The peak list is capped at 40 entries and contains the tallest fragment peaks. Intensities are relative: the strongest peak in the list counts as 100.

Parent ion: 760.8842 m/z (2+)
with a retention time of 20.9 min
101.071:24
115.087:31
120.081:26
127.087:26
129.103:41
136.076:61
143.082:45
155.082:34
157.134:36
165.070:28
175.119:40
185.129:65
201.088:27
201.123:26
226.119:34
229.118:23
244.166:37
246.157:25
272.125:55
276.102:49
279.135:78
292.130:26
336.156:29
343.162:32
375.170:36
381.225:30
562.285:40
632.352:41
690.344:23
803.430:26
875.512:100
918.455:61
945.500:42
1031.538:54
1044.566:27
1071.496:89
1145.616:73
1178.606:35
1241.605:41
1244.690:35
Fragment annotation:
562.29  y5+
690.34  y6+ +Q
803.43  y7+ +I
918.46  y8+ +D
1031.54  y9+ +L
1178.61  y10+ +F
143.08  b2+ +AA
272.13  b3+ +E
343.16  b4+ +A
129.10  y1-H2O+
115.09  a2+
101.07  Q immonium
120.08  F immonium
Top candidate: AAEAFLDIQTQEGK 99%
Formula: C66H105N17O24
Mass error: +1.3 ppm
Intensity explained: 30%
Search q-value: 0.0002
Protein: Methyl-accepting chemotaxis protein (VC_1643, Q9KRJ7)
Protein positions: 217-230
Protein's organism: Vibrio cholerae
Residues the ladder does not order: T10-K14

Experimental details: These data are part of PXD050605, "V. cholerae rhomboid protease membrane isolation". Origin (species): Vibrio cholerae O1 biovar El Tor str. N16961. Experimental condition: strain: N16961; material: membrane fraction; fraction: gel band 10. Enzyme: trypsin. Acquired on Orbitrap Fusion Lumos.